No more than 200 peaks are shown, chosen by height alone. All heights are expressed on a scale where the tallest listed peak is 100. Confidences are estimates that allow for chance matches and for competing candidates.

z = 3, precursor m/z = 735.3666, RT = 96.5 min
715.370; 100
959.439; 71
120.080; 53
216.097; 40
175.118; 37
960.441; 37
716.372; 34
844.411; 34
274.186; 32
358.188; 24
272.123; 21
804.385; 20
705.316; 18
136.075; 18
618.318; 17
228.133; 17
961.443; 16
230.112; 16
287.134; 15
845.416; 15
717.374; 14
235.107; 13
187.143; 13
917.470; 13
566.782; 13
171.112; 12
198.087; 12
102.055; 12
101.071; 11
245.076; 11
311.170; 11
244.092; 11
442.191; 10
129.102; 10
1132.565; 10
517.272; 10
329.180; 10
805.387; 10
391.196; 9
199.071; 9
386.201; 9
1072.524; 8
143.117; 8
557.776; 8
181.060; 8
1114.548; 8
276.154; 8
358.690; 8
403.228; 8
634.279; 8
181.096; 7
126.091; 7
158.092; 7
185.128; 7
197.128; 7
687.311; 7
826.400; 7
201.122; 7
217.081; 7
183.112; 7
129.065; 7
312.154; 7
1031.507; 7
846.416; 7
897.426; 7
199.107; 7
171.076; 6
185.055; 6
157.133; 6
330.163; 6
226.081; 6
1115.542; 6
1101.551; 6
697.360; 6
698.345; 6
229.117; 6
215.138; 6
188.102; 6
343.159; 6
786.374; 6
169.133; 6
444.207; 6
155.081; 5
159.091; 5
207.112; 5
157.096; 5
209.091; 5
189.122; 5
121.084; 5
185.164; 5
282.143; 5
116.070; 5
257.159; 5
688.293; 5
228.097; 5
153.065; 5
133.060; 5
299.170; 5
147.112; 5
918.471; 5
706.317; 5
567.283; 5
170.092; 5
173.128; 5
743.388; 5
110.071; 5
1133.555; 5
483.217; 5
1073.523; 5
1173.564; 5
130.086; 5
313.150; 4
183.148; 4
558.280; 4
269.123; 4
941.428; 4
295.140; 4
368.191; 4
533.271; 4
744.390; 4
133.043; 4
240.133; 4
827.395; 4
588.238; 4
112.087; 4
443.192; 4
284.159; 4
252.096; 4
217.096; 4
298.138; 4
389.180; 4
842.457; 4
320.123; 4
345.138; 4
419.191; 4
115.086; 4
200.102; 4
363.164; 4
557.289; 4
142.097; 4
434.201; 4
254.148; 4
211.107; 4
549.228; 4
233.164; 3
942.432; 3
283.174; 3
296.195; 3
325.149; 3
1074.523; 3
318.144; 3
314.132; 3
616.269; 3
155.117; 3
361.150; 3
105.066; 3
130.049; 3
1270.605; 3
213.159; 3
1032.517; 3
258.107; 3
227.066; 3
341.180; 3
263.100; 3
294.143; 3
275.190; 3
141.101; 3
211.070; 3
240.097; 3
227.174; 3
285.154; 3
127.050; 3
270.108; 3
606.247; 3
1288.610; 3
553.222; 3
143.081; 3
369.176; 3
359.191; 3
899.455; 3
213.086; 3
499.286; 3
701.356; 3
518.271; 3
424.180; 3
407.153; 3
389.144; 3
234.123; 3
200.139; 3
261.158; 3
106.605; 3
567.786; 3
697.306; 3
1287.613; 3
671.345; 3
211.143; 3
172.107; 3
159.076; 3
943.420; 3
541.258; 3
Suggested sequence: VGDFSQAVINTLDEPTNEVR
Probability correct: 99%
Other candidates: none close
Mods: none
Formula: C94H150N26O35
Theoretical neutral mass: 2203.0757 Da
Precursor error: +1.0 ppm
Protein match: BMA-TLN-1, isoform a (bma-tln-1, A0A0J9Y905)
Position in protein: 670-689
Protein's organism: Brugia malayi
Order not fixed by the main ion series: V1-G2, S5-Q6
Fragment annotation: 175.118: y1, 274.186: y2, 403.228: y3, 517.272: y4, 618.318: y5, 715.370: y6, 358.188: y6^2, 844.411: y7, 959.439: y8, 1072.524: y9, 1173.564: y10, 1287.613: y11, 157.096: b2, 272.123: b3, 419.191: b4, 634.279: b6, 705.316: b7, 804.385: b8, 917.470: b9, 1031.507: b10, 1132.565: b11, 158.092: y1-NH3, 257.159: y2-NH3, 386.201: y3-NH3, 697.360: y6-H2O, 698.345: y6-NH3, 826.400: y7-H2O, 941.428: y8-H2O, 616.269: b6-H2O, 687.311: b7-H2O, 688.293: b7-NH3, 786.374: b8-H2O, 899.455: b9-H2O, 1114.548: b11-H2O, 129.102: a2, 391.196: a4, 143.117: AV-CO internal, 171.112: AV internal, 172.107: QA-CO internal, 181.096: PT-H2O internal, 185.164: VI-CO internal, 187.143: TL-CO internal, 188.102: SQ-CO internal, 197.128: TL-H2O internal, 198.087: SQ-H2O internal, 199.107: PT internal, 200.102: QA internal, 200.139: IN-CO internal, 201.122: LD-CO internal, 207.112: FS-CO internal, 213.159: VI internal, 215.138: TL internal, 216.097: SQ internal, 217.081: DE-CO internal, 217.096: FS-H2O internal, 226.081: NE-H2O internal, 227.066: DE-H2O internal, 228.133: IN internal, 229.117: LD internal, 235.107: FS internal, 244.092: NE internal, 245.076: DE internal, 263.100: DF internal, 269.123: SQA-H2O internal, 287.134: SQA internal, 295.140: PTN-H2O internal, 299.170: QAV internal, 311.170: INT-H2O internal, 312.154: TLD-H2O internal, 313.150: PTN internal, 320.123: GDF internal, 325.149: NEV-H2O internal, 329.180: INT internal, 330.163: TLD internal, 343.159: NEV internal, 345.138: TNE internal, 363.164: FSQ internal, 407.153: GDFS internal, 434.201: FSQA internal, 442.191: EPTN internal, 444.207: NTLD internal, 541.258: PTNEV internal, 101.071: immonium Q, 102.055: immonium E, 112.087: immonium R-NH3, 120.080: immonium F, 121.084: immonium F+i, 275.190: y2+i, 358.690: y6^2+i, 359.191: y6^2+2i, 443.192: EPTN internal+i, 518.271: y4+i, 706.317: b7+i, 716.372: y6+i, 717.374: y6+2i, 805.387: b8+i, 845.416: y7+i, 846.416: y7+2i, 918.471: b9+i, 942.432: y8-H2O+i, 960.441: y8+i, 961.443: y8+2i, 1032.517: b10+i, 1073.523: y9+i, 1074.523: y9+2i, 1115.542: b11-H2O+i, 1288.610: y11+i

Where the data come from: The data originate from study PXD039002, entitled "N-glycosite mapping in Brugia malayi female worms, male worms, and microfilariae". The origin of the sample is Brugia malayi. Sample details: material: microfilariae; time: microfilariae; treatment: PNGase F deglycosylation in 18O water; extract: total tryptic peptides (no enrichment). Proteins were cut into peptides with trypsin. Precursors were fragmented using HCD; instrument: Q Exactive.